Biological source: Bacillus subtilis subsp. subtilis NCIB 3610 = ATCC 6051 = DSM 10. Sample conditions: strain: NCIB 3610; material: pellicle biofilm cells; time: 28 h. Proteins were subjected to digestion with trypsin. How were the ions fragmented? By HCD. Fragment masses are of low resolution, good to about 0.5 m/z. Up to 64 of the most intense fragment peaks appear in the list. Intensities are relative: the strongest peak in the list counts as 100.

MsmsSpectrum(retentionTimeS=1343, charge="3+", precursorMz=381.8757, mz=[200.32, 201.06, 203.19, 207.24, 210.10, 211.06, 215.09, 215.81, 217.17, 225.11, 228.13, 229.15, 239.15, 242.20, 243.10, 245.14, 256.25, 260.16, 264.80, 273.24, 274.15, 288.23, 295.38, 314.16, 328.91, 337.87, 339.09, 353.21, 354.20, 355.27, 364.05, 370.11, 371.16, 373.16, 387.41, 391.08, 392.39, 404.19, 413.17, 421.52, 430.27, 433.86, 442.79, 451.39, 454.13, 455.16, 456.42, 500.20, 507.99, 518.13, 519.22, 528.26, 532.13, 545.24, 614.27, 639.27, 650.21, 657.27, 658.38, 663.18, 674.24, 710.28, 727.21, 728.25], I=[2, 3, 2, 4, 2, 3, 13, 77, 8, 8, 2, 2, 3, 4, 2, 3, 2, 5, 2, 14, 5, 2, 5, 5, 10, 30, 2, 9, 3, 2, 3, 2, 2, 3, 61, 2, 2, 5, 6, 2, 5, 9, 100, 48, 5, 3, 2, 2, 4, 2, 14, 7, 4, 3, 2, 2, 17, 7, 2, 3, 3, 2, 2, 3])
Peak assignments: 215.09 -> a(2), 215.81 -> y(3)++, 273.24 -> y(4)++, 328.91 -> y(5)-H2O++, 337.87 -> y(5)++, 353.21 -> b(3)-H2O, 387.41 -> y(6)++, 430.27 -> y(3), 451.39 -> y(7)++, 507.99 -> y(8)++, 545.24 -> y(4), 674.24 -> y(5)
Proposed peptide: EIQVEDVRR
Est. probability: 99%
Modifications: none
Formula: C47H82N16O17
Theoretical neutral mass: 1142.6044 Da
Intensity explained: 49%
Observed mass: 1142.605 Da
Residues the ladder does not order: V7-R9